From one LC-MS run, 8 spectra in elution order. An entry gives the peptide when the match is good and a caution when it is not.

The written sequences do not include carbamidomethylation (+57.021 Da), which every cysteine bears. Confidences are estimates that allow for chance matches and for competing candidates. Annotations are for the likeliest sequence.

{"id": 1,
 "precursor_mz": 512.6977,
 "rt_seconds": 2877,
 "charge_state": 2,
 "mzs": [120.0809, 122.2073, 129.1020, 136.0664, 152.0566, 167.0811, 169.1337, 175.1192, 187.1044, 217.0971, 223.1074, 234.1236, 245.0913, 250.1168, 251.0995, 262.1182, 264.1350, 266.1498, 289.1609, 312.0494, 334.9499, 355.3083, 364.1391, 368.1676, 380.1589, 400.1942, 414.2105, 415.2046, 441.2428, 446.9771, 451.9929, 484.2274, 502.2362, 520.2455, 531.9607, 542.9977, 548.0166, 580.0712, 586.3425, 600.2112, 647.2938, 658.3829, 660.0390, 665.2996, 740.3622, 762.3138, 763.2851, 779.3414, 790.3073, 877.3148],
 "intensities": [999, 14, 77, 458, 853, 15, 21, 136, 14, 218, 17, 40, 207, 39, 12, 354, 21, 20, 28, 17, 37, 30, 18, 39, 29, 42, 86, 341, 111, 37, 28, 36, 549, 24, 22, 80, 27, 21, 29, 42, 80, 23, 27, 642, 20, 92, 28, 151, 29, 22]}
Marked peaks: 120.08 immonium F; 175.12 y1; 234.12 a2; 245.09 b2-NH3; 262.12 b2; 289.16 y3; 415.20 y5-H3PO4; 502.24 y6-H3PO4; 600.21 y6; 665.30 y7-H3PO4; 763.29 y7; 779.34 y8-H3PO4; 877.31 y8
Suggested sequence: FNYSGS(+79.97)GGR (85%); else FNYS(+79.97)GSGGR (15%)
Calculated mass: 1023.3811 Da
Error: -0.3 ppm
Intensity explained: 56%
Source protein: Interleukin enhancer-binding factor 3 (ILF3, Q12906)

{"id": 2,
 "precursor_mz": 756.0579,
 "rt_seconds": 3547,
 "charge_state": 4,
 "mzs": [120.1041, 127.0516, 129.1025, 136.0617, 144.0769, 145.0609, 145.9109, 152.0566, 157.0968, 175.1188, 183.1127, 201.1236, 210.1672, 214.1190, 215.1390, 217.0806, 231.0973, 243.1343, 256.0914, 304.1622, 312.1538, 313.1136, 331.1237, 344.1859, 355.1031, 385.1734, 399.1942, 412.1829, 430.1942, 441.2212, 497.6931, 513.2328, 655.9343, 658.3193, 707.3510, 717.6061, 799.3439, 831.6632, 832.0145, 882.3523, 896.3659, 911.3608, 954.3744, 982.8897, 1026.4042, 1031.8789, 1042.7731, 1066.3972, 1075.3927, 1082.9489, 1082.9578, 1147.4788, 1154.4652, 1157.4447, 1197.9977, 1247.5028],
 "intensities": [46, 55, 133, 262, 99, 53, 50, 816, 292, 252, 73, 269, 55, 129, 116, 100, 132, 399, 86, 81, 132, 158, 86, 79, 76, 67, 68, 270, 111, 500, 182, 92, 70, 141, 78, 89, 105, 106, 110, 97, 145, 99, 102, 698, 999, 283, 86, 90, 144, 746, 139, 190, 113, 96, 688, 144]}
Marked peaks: 127.05 int GS-H2O; 129.10 a2; 145.06 int GS; 157.10 b2; 175.12 y1; 183.11 int VT-H2O; 201.12 int VT; 214.12 b3; 215.14 int EL-CO; 217.08 int SE; 231.10 int TE; 243.13 int EL; 304.16 y2; 331.12 int GGSE; 412.18 b5-H2O; 430.19 b5; 441.22 y3; 497.69 y7²⁺; 831.66 y21³⁺; 882.35 y14-H3PO4²⁺; 954.37 y16-H3PO4²⁺; 982.89 y17-H3PO4²⁺; 1026.40 y18-H3PO4²⁺; 1031.88 y17²⁺; 1066.40 y18-H2O²⁺; 1075.39 y18²⁺; 1082.95 y19-H3PO4²⁺; 1147.48 y20-H3PO4²⁺; 1198.00 y21-H3PO4²⁺
Suggested sequence: VGGSEVTELSGSGHDSSYYDDRS(+79.97)DHER (50%); else VGGSEVTELSGSGHDS(+79.97)SYYDDRSDHER (20%); else VGGSEVTELSGSGHDSS(+79.97)YYDDRSDHER (20%); else VGGSEVTELSGS(+79.97)GHDSSYYDDRSDHER (5%)
Source protein: Bromodomain-containing protein 9 (BRD9, Q9H8M2)

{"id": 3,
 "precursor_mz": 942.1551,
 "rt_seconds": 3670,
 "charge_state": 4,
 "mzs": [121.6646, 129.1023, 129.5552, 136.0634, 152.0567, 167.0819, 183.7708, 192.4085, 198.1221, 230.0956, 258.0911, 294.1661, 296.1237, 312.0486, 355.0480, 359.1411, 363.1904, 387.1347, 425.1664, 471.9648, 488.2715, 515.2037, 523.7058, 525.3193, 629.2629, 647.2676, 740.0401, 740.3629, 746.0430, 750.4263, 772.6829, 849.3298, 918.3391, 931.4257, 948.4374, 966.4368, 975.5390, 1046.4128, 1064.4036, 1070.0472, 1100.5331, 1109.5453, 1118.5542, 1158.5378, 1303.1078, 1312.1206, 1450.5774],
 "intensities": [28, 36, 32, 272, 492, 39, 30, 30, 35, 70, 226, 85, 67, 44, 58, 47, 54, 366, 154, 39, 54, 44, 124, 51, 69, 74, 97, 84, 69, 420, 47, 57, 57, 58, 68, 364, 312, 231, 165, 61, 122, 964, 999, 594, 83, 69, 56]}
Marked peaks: 129.10 y1-H2O; 230.10 int PC-CO; 258.09 int PC; 294.17 b2; 359.14 b6-NH3²⁺; 363.19 b3-H3PO4; 387.13 int PCE; 425.17 b7²⁺; 488.27 y8²⁺; 523.71 b9-H2O²⁺; 525.32 y4; 629.26 b5-H2O; 647.27 b5; 750.43 y6; 772.68 y21³⁺; 849.33 b7; 918.34 b8-H2O; 966.44 b9-H3PO4; 975.54 y8; 1046.41 b9-H2O; 1064.40 b9; 1109.55 y21-H3PO4²⁺; 1158.54 y21²⁺
Suggested sequence: RHS(+79.97)SVSDSQPCEPPSVGTEYSQGAS(+79.97)PQPQHQLK (45%); else RHSS(+79.97)VSDSQPCEPPSVGTEYSQGAS(+79.97)PQPQHQLK (10%); else RHS(+79.97)SVSDSQPCEPPSVGTEYS(+79.97)QGASPQPQHQLK (5%); else RHS(+79.97)SVSDSQPCEPPS(+79.97)VGTEYSQGASPQPQHQLK (5%)

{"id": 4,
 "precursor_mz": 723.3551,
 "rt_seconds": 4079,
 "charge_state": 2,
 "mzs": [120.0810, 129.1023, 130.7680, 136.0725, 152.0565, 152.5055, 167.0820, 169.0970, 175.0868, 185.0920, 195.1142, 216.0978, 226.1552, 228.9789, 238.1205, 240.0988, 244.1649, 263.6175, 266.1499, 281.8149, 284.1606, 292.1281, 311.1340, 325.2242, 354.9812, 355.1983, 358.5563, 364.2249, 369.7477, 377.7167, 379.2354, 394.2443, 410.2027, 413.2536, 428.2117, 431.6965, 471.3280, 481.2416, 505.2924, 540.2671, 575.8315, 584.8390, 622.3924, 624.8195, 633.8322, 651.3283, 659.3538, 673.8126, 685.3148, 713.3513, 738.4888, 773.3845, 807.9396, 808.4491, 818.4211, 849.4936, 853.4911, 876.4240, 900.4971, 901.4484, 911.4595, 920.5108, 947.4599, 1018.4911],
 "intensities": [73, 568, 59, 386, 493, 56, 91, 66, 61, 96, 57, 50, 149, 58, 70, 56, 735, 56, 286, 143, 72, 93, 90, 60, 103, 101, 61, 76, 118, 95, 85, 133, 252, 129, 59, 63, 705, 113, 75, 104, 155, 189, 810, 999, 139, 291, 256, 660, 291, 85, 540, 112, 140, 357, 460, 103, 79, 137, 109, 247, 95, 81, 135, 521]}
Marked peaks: 129.10 y1-H2O; 226.16 y2-H2O; 244.16 y2; 266.15 int PPA; 284.16 int PSV; 311.13 b4-H2O; 355.20 int PSVA; 379.24 int PPAI; 410.20 b5-H2O; 428.21 b5; 481.24 b6-H2O; 622.39 y6; 651.33 y13²⁺; 849.49 y9-H3PO4; 876.42 y8; 920.51 y10-H3PO4; 947.46 y9; 1018.49 y10
Suggested sequence: GSPSVAASS(+79.97)PPAIPK (60%); else GSPSVAAS(+79.97)SPPAIPK (30%)
Source protein: Zinc finger protein 592 (ZNF592, Q92610)

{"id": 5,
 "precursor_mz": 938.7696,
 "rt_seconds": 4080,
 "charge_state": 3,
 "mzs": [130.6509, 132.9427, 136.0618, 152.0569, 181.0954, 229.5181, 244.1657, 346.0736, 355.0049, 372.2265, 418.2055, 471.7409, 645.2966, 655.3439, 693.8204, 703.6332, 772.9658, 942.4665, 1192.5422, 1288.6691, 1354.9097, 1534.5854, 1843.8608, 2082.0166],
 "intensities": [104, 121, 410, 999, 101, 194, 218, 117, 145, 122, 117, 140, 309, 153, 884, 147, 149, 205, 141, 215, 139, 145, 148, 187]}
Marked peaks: 244.17 y2; 372.23 y3; 645.30 y12²⁺; 655.34 y6; 693.82 y13²⁺; 942.47 b10; 1192.54 y11; 1288.67 y13-H3PO4
Suggested sequence: LLSM(+15.99)PGAQGAAAAGSEPPPATTS(+79.97)PEGQPK (70%); else LLSM(+15.99)PGAQGAAAAGSEPPPATT(+79.97)SPEGQPK (10%); else LLSM(+15.99)PGAQGAAAAGSEPPPAT(+79.97)TSPEGQPK (5%)
Source protein: Histone-lysine N-methyltransferase EHMT2 (EHMT2, Q96KQ7)

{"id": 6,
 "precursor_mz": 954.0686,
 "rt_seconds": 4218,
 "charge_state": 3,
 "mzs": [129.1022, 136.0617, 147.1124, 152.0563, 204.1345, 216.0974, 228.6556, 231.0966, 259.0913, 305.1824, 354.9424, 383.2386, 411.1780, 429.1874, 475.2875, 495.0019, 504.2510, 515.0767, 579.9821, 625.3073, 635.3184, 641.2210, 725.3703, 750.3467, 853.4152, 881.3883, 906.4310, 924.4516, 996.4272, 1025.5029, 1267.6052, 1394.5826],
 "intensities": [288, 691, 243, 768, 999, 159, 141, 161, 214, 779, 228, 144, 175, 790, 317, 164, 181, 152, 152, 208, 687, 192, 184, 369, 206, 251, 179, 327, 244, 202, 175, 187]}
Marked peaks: 129.10 y1-H2O; 147.11 y1; 204.13 y2; 216.10 int NT; 231.10 int TE; 305.18 y3; 411.18 b3-H2O; 429.19 b3; 475.29 y5; 504.25 b9-H2O²⁺; 625.31 b5; 635.32 y6; 750.35 y7; 853.42 b7; 881.39 y8; 924.45 b8; 1025.50 b9; 1267.61 b11; 1394.58 y13-H3PO4
Suggested sequence: QYHPVVEATQNTES(+79.97)NSNMDCGLTGK (45%); else QYHPVVEATQNTESNS(+79.97)NMDCGLTGK (40%); else QYHPVVEATQNT(+79.97)ESNSNMDCGLTGK (10%)
Source protein: Lysine-specific demethylase 9 (RSBN1, Q5VWQ0)

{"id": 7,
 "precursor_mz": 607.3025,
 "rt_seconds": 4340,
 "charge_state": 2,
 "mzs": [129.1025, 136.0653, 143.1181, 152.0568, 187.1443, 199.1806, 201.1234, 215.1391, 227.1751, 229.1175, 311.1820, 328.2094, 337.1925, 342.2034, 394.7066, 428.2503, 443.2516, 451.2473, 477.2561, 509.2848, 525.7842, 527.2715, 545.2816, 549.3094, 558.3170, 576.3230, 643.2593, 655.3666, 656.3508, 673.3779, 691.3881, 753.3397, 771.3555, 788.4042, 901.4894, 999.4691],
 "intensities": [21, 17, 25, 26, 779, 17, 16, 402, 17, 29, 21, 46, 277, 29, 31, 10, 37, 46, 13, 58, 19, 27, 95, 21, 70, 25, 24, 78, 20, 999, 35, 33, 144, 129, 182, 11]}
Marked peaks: 129.10 y1-H2O; 187.14 a2; 199.18 int LL-CO; 201.12 int LD-CO; 215.14 b2; 227.18 int LL; 229.12 int LD; 311.18 int PGR; 337.19 y6-H3PO4²⁺; 342.20 int LLD; 394.71 y7-H3PO4²⁺; 443.25 b4; 451.25 y8-H3PO4²⁺; 558.32 precursor-H3PO4²⁺; 576.32 y5-H3PO4; 673.38 y6-H3PO4; 753.34 y6-H2O; 771.36 y6; 788.40 y7-H3PO4; 901.49 y8-H3PO4; 999.47 y8
Suggested sequence: TLLDPGRFS(+79.97)K (90%)
Calculated mass: 1212.5904 Da
Error: +0.0 ppm
Intensity explained: 87%
Source protein: AT-rich interactive domain-containing protein 1A (ARID1A, O14497)

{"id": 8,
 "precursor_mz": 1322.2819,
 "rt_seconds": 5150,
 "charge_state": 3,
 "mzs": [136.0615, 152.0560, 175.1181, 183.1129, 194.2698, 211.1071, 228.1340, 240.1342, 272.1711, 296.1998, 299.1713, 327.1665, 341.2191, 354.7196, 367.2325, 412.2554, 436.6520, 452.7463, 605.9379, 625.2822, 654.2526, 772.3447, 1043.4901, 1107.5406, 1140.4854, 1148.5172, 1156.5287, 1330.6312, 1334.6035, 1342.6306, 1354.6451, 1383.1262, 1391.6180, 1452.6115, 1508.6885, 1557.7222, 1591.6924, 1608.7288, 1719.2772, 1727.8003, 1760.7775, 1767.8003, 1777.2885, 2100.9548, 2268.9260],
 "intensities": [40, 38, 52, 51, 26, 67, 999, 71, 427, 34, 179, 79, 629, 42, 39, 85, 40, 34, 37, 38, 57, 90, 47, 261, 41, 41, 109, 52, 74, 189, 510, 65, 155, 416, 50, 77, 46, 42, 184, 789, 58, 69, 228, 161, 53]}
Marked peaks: 175.12 y1; 211.11 b2-NH3; 228.13 b2; 240.13 int APA; 272.17 y2; 299.17 int NLA; 341.22 b3; 412.26 b4; 654.25 y5; 1140.49 y10; 1148.52 y21-NH3²⁺; 1156.53 y11-H3PO4; 1334.60 y25-NH3²⁺; 1342.63 y26-H3PO4²⁺; 1354.65 y13-H3PO4; 1383.13 y26-NH3²⁺; 1391.62 y26²⁺; 1452.61 y13; 1608.73 y31-H3PO4²⁺; 1777.29 y34²⁺; 2100.95 y19-H2O
Suggested sequence: LNLAPAATTSNEPSGNNPPTHLSLDPTNAENTASQS(+79.97)PR (80%); else LNLAPAATTSNEPSGNNPPTHLSLDPTNAENTAS(+79.97)QSPR (10%)
Source protein: Death domain-associated protein 6 (DAXX, Q9UER7)

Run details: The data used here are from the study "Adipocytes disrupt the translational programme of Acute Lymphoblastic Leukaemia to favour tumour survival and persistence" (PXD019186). Sample origin: Homo sapiens. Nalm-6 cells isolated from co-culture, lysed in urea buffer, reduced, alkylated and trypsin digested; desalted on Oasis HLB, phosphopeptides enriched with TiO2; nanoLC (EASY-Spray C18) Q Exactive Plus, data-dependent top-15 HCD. The sample: strain: Nalm-6; material: leukaemia cells isolated from co-culture; health: acute lymphoblastic leukaemia; medium: RPMI 1640 with 10% FBS; extract: phosphopeptides (TiO2 enrichment). The sample was digested using trypsin.